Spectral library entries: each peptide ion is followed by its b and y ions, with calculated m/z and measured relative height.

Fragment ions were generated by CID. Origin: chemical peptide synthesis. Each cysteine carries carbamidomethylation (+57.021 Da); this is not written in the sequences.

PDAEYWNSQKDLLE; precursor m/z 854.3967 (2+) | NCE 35
(261.145 80) "y2"
(284.124 100) "b3"
(374.229 20) "y3"
(413.167 300) "b4"
(489.255 30) "y4"
(566.785 10) "y9^2"
(576.230 500) "b5"
(610.273 40) "b10^2"
(617.350 210) "y5"
(667.786 840) "b11^2"
(724.328 690) "b12^2"
(745.409 120) "y6"
(748.357 60) "y12^2"
(762.309 670) "b6"
(780.870 1000) "b13^2"
(805.870 30) "y13^2"
(832.441 250) "y7"
(876.352 330) "b7"
(946.484 440) "y8"
(963.384 130) "b8"
(1091.443 290) "b9"
(1132.563 440) "y9"
(1219.538 200) "b10"
(1295.627 230) "y10"
(1334.565 210) "b11"
(1424.669 50) "y11"
(1447.649 500) "b12"
(1495.706 50) "y12"
(1560.733 40) "b13"
(1610.733 10) "y13"

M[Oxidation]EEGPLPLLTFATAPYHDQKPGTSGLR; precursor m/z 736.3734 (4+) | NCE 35
(277.085 100) "b2"
(288.203 10) "y2"
(344.193 40) "y7^2"
(399.211 30) "y11^3"
(406.128 170) "b3"
(408.240 40) "y8^2"
(453.565 10) "y12^3"
(463.149 120) "b4"
(472.270 50) "y9^2"
(485.916 50) "y13^3"
(509.595 30) "y14^3"
(529.783 50) "y10^2"
(533.304 20) "y5"
(543.278 30) "y15^3"
(560.202 10) "b5"
(566.957 20) "y16^3"
(590.326 50) "y6"
(598.313 60) "y11^2"
(615.980 90) "y17^3"
(649.662 200) "y18^3"
(673.286 230) "b6"
(679.844 50) "y12^2"
(687.378 370) "y7"
(725.052 50) "y20^3"
(728.371 580) "y13^2"
(752.705 30) "b20^3"
(757.402 1000) "y21^3"
(763.889 360) "y14^2"
(770.339 40) "b7"
(785.056 30) "b21^3"
(795.097 50) "y22^3"
(804.063 20) "b22^3"
(814.413 740) "y15^2"
(815.473 170) "y8"
(837.746 10) "b23^3"
(846.455 900) "y24^3"
(849.932 860) "y16^2"
(866.756 20) "b24^3"
(883.423 510) "b8"
(885.763 70) "b25^3"
(889.469 880) "y25^3"
(923.466 560) "y17^2"
(932.484 110) "y26^3"
(942.964 20) "b17^2"
(943.532 80) "y9"
(973.990 630) "y18^2"
(996.507 90) "b9"
(1000.477 100) "b18^2"
(1030.532 150) "y19^2"
(1058.559 20) "y10"
(1064.506 20) "b19^2"
(1087.074 40) "y20^2"
(1097.555 80) "b10"
(1128.554 20) "b20^2"
(1135.600 290) "y21^2"
(1244.623 30) "b11"

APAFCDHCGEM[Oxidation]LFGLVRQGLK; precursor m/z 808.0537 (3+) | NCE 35
(387.203 133) "b4"
(435.780 67) "y8^2"
(573.211 67) "b10^2"
(601.378 200) "y5"
(639.374 133) "y11^2"
(646.728 133) "b11^2"
(662.260 200) "b6"
(700.446 267) "y6"
(703.895 200) "y12^2"
(732.406 200) "y13^2"
(776.805 200) "b13^2"
(799.319 333) "b7"
(870.552 467) "y8"
(880.950 867) "y15^2"
(938.464 400) "y16^2"
(959.350 67) "b8"
(989.442 133) "b17^2"
(1017.620 333) "y9"
(1018.479 867) "y17^2"
(1053.471 67) "b18^2"
(1081.982 200) "b19^2"
(1092.013 1000) "y18^2"
(1127.532 733) "y19^2"
(1130.704 133) "y10"
(1138.524 533) "b20^2"
(1145.414 67) "b10"

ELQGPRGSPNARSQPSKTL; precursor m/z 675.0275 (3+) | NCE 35
(233.150 30) "y2"
(545.329 30) "y5"
(599.831 10) "y11^2"
(632.331 300) "b12^2"
(643.347 40) "y12^2"
(739.877 160) "b14^2"
(798.434 10) "y15^2"
(826.945 30) "y16^2"
(831.919 150) "b16^2"
(890.974 30) "y17^2"
(895.966 1000) "b17^2"

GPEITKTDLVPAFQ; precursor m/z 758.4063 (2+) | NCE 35
(294.145 80) "y2"
(462.235 730) "y4"
(498.256 10) "b5"
(561.303 70) "y5"
(626.351 20) "b6"
(685.372 90) "b13^2"
(727.398 40) "b7"
(729.896 10) "y13^2"
(842.425 10) "b8"
(890.462 10) "y8"
(955.509 80) "b9"
(1018.557 10) "y9"
(1054.578 1000) "b10"
(1119.604 30) "y10"
(1222.668 40) "b12"
(1369.736 40) "b13"